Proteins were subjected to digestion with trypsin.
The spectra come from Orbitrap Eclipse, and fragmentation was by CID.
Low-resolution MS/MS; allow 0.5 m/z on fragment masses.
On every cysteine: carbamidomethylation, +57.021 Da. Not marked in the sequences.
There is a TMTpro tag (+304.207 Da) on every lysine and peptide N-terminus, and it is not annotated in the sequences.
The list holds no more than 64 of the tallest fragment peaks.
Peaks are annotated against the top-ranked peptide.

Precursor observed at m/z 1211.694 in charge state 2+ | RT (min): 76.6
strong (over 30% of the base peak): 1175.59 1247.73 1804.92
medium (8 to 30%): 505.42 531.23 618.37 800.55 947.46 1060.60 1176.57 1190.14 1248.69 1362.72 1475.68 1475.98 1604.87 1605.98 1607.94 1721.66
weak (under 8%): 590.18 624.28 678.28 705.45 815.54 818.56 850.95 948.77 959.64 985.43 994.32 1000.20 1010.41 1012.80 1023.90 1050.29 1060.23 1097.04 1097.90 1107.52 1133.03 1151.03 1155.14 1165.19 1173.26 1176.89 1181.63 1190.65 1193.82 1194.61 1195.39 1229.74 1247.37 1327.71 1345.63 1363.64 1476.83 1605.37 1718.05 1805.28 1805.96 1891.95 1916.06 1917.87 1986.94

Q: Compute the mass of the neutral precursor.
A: 2421.373 Da; that is (m/z − 1.00728) times 2.

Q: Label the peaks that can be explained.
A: 531.23 y4, 815.54 y7, 1247.73 y8, 624.28 y8^2, 1362.72 y9, 1475.68 y10, 1604.87 y11, 1718.05 y12, 1804.92 y13, 959.64 y14^2, 505.42 b2, 618.37 b3, 705.45 b4, 818.56 b5, 947.46 b6, 1060.60 b7, 1175.59 b8, 1607.94 b9, 1891.95 b12, 1229.74 y8-H2O, 1345.63 y9-NH3, 800.55 b5-H2O, 1176.57 b8 iso1, 1248.69 y8 iso1, 1363.64 y9 iso1

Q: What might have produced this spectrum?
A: AEISLELDKNGLQVER (very high, 99%)

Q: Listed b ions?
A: b2, b3, b4, b5, b6, b7, b8, b9 and b12.

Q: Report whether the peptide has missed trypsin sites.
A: 1, after K9.

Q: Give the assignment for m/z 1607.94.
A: At m/z 1607.94: b9, corresponding to the first 9 residues (AEISLELDK), charge 1+.

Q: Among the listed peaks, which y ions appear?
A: y4, y7, y8, y9, y10, y11, y12, y13 and y14.